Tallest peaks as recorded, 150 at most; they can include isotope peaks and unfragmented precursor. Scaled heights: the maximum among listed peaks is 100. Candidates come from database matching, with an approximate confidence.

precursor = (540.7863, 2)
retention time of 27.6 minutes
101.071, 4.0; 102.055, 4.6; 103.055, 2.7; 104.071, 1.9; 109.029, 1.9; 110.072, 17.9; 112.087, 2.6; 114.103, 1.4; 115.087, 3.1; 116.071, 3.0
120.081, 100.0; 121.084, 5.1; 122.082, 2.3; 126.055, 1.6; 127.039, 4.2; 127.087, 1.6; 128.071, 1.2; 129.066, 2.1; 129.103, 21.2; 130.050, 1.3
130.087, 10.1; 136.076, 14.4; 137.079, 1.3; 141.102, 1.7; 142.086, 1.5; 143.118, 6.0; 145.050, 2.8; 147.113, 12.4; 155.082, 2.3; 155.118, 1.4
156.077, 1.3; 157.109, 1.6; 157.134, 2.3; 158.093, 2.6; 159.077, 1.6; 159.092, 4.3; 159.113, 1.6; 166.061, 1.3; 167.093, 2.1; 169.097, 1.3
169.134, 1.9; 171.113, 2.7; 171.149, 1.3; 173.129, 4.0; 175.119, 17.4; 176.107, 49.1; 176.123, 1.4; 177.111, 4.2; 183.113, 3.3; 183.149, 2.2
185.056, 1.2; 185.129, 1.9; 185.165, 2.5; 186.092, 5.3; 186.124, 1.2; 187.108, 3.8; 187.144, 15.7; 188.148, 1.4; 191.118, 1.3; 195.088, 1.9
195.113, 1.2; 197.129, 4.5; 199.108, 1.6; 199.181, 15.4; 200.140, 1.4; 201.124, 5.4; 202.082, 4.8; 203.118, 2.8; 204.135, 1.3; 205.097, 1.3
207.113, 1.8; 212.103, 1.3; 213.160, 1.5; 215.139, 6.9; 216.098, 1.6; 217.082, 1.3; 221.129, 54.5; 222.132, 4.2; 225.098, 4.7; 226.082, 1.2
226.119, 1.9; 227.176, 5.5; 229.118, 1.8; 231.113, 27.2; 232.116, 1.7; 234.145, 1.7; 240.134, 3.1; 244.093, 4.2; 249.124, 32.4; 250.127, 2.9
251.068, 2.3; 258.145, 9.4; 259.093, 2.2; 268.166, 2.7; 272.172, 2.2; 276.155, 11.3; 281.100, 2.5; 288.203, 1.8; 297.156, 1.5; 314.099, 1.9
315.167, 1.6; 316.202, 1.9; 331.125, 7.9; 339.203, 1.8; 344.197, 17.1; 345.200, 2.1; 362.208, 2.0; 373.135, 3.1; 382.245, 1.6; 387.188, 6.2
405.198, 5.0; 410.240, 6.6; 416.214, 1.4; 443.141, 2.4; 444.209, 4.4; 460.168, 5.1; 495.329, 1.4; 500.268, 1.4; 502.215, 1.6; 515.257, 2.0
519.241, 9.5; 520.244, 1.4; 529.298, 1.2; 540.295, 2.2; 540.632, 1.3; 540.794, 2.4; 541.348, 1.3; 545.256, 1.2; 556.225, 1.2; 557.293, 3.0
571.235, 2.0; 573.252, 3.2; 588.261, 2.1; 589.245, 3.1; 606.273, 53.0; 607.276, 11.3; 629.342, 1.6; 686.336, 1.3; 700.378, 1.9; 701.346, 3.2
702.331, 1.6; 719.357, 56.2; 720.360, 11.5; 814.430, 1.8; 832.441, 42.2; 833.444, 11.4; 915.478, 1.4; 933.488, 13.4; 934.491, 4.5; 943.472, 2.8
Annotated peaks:
* 147.113 = y1 +K
* 276.155 = y2 +E
* 405.198 = y3 +E
* 519.241 = y4 +N
* 606.273 = y5 +S
* 719.357 = y6 +I
* 832.441 = y7 +I
* 933.488 = y8 +T
* 249.124 = b2 +FT
* 362.208 = b3 +I
* 129.103 = y1-18
* 130.087 = y1-17
* 258.145 = y2-18
* 387.188 = y3-18
* 502.215 = y4-17
* 588.261 = y5-18
* 589.245 = y5-17
* 701.346 = y6-18
* 702.331 = y6-17
* 814.430 = y7-18
* 915.478 = y8-18
* 231.113 = b2-18
* 344.197 = b3-18
* 221.129 = a2
* 173.129 = int IS-28
* 183.113 = int IS-18
* 187.144 = int TI-28
* 197.129 = int TI-18
* 199.181 = int II-28
* 201.124 = int IS
* 202.082 = int SN
* 215.139 = int TI
* 216.098 = int NE-28
* 226.082 = int NE-18
* 227.176 = int II
* 244.093 = int NE
* 259.093 = int EE
* 297.156 = int ISN-18
* 315.167 = int ISN
* 331.125 = int SNE
* 373.135 = int NEE
* 444.209 = int ISNE
* 460.168 = int SNEE
* 102.055 = Imm-E
* 120.081 = Imm-F
* 121.084 = Imm-F 13C
* 188.148 = int TI-28 13C
* 222.132 = a2 13C
* 232.116 = b2-18 13C
* 250.127 = b2 13C
* 345.200 = b3-18 13C
* 520.244 = y4 13C
* 607.276 = y5 13C
* 720.360 = y6 13C
* 833.444 = y7 13C
* 934.491 = y8 13C
Call: FTIISNEEK 99%
Monoisotopic mass: 1079.5499 Da
Mass error: +7.5 ppm
Intensity explained: 69%
Bonds covered: 8 of 8
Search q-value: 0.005
Protein's organism: Saccharomyces cerevisiae
Observed mass: 1079.558 Da
Residues the ladder does not order: none

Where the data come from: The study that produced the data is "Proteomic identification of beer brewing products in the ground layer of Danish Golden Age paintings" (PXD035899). Palaeoproteomic analysis of the ground layer of canvas paintings from the Danish Golden Age, to identify the protein-based materials used. Samples from ten paintings were digested and measured by LC-MS/MS alongside laboratory blanks, and the data were also processed with a metabolomics workflow. Conditions of this sample: material: painting ground layer (canvas). Digested with trypsin. Spectra from Q Exactive HF, fragmentation method HCD.